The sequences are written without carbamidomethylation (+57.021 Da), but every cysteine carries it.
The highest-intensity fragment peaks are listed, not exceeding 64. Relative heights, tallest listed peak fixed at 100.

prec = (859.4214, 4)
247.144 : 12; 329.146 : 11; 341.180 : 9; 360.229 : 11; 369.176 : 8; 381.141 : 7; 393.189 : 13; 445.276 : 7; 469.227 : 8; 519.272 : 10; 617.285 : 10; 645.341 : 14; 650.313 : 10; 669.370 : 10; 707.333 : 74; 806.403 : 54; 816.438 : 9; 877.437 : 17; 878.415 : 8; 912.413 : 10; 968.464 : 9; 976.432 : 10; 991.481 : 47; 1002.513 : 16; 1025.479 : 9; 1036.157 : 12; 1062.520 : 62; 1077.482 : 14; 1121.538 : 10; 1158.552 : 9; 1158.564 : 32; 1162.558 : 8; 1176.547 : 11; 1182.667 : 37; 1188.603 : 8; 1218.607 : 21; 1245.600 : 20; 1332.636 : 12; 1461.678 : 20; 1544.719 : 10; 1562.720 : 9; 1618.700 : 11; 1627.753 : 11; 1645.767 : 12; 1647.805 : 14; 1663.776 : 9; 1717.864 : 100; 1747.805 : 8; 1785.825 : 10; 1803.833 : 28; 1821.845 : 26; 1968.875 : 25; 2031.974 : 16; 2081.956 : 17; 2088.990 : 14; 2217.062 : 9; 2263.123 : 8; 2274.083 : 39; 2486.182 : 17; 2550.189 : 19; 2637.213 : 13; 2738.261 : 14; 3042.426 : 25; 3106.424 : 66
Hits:
1. TPGHPEYGHTVGVETTTGPLGQGVANAVGMAMAAR 0.99
Calculated mass: 3433.6507 Da; Precursor mass error: +1.7 ppm; Backbone bonds with an ion: 21 of 34
Peak labels:
ion	m/z
y7	707.333
y11	1062.520
y8	806.403
y10	991.481
b23	2274.083
b18-H2O	1803.833
b18	1821.845
y13	1218.607
b14	1461.678
y9	877.437
b20	2031.974
b21	2088.990
b10	1077.482
b4	393.189
b13	1332.636
b16-H2O	1645.767
b11	1176.547
b15-H2O	1544.719
b12++	617.285
y5	519.272
b9	976.432
y6	650.313
b15	1562.720
b22	2217.062
b16	1663.776

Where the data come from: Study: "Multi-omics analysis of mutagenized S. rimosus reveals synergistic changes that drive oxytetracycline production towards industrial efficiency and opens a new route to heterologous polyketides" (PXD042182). Sample organism: Streptomyces rimosus subsp. rimosus. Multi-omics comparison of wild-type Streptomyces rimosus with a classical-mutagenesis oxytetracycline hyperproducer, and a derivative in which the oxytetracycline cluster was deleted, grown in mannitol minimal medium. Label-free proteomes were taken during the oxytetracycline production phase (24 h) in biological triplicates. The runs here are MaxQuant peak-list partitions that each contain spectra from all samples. The sample: material: cells. Protease: trypsin. Acquisition was done on Q Exactive HF. Charge deconvolution was applied to those fragments whose charge was readable.